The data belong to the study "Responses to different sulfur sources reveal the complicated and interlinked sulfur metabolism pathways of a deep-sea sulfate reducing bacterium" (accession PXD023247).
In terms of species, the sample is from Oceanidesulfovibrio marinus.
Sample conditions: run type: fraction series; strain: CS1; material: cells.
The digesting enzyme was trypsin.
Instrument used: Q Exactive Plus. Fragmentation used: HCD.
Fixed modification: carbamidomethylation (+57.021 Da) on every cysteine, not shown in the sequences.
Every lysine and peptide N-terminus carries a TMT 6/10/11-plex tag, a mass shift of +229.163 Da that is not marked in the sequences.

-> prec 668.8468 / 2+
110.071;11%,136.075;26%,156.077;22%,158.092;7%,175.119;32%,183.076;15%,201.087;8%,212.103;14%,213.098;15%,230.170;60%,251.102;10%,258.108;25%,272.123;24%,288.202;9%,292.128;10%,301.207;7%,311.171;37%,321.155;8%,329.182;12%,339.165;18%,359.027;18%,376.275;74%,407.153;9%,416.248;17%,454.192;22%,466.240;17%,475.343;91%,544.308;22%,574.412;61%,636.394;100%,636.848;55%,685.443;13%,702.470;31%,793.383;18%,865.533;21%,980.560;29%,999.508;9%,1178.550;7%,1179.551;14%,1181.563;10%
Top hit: WQPTEGAYR [confident]
Modified residues: only the fixed ones
Mass error: +1.2 ppm
Matched intensity: 21%
Bonds covered: 5 of 8
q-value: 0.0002
Annotated peaks: 136.075 [immonium Y], 158.092 [y(1)-17], 175.119 [y(1)], 230.170 [tag ion], 321.155 [y(2)-17], 416.248 [b(1)], 466.240 [y(4)], 544.308 [b(2)], 793.383 [y(7)], 999.508 [b(7)]